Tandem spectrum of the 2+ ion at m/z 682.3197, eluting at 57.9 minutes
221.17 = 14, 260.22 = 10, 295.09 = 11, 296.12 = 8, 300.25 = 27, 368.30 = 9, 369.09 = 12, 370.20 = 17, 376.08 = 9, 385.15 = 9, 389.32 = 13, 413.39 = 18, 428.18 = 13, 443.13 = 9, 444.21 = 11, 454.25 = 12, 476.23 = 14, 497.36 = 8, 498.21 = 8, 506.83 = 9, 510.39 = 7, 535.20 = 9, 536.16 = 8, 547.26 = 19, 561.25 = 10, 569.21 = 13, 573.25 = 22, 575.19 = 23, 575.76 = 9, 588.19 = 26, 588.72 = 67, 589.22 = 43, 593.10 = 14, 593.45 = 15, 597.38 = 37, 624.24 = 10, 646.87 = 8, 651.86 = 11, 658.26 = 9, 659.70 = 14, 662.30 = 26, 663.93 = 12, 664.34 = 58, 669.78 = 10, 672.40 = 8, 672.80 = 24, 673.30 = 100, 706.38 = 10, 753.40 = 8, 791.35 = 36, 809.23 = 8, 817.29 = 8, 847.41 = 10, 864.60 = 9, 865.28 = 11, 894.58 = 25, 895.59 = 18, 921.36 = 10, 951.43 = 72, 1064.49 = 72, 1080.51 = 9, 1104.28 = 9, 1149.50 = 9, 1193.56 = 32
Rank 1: AVELC(cam)EDGTELK
Estimated confidence: 0.99
Modified residues: carbamidomethylation on C5; Calculated mass: 1362.6337 Da; Error: -6.5 ppm; Bonds covered: 9 of 11; Protein match: PH domain-containing protein (AB1Y20_001513, A0AB34K7Z4); Residues: 297-308; Organism: Prymnesium parvum; Neutral mass: 1362.625 Da
Explained peaks:
precursor-H2O²⁺ 673.30
y9 1064.49
y8 951.43
y10²⁺ 597.38
y7 791.35
y10 1193.56
b3 300.25
y6 662.30
b5 573.25
y5 547.26
y8²⁺ 476.23
y3 389.32
y2 260.22
a4 385.15
y11²⁺ 646.87
b7 817.29

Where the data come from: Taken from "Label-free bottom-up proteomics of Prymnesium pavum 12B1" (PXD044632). The analysed material came from Prymnesium parvum. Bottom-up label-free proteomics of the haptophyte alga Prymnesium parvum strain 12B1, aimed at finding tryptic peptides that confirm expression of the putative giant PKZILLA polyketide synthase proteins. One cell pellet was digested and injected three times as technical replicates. Experimental condition: strain: 12B1; material: lyophilized cell pellet; extract: tryptic peptides (urea/SDS lysate). Protein cleavage by trypsin. For these measurements the instrument was Orbitrap Fusion and fragmentation was done by CID. The fragment scans are low resolution (about ±0.5 m/z).